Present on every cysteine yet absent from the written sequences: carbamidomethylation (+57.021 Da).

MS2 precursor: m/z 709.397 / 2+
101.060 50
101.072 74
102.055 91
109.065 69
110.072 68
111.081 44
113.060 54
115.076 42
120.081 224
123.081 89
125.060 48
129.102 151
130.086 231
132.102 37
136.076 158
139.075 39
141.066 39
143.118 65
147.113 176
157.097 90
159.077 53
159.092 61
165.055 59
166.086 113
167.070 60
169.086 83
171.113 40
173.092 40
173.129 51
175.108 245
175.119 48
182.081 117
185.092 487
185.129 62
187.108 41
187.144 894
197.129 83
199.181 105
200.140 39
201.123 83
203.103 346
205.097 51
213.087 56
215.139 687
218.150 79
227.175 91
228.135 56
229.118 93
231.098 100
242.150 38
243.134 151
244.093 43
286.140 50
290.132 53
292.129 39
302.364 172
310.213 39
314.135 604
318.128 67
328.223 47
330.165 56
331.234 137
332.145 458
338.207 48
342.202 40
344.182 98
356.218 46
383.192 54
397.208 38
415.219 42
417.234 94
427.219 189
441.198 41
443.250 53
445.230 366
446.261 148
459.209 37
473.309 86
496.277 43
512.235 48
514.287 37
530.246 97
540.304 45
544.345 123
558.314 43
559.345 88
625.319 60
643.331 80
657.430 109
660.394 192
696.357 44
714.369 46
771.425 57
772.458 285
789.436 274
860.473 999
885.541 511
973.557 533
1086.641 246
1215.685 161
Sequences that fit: {"TTELIAETLDLAK": "99%"}
Elemental formula: C62H108N14O23
Theoretical neutral mass: 1416.7712 Da
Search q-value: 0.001
Stretches of unproven order: none
Ion assignments: y1 at 147.113, y2 at 218.150, y3 at 331.234, y4 at 446.261, y5 at 559.345, y6 at 660.394, y7 at 789.436, y8 at 860.473, y9 at 973.557, y10 at 1086.641, y11 at 1215.685, b2 at 203.103, b3 at 332.145, b4 at 445.230, b5 at 558.314, y1-H2O at 129.102, y1-NH3 at 130.086, y2-H2O at 200.140, y2-NH3 at 201.123, y7-H2O at 771.425, b2-H2O at 185.092, b3-H2O at 314.135, b4-H2O at 427.219, b5-H2O at 540.304, a2 at 175.108, a4 at 417.234, IA internal at 185.129, TL-CO internal at 187.144, TL-H2O internal at 197.129, LI-CO internal at 199.181, TE-H2O internal at 213.087, TL internal at 215.139, LI internal at 227.175, LD internal at 229.118, TE internal at 231.098, EL internal at 243.134, TLD internal at 330.165, ELI-H2O internal at 338.207, LDL internal at 342.202, TEL internal at 344.182, ELI internal at 356.218, IAET internal at 415.219, TLDL internal at 443.250, ETLD internal at 459.209, E immonium at 102.055

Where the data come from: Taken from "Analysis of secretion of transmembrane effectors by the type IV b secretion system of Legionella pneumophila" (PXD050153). Source organism: Legionella pneumophila. Digestion of the proteins employed trypsin. Spectra were acquired by HCD fragmentation; the instrument was Q Exactive.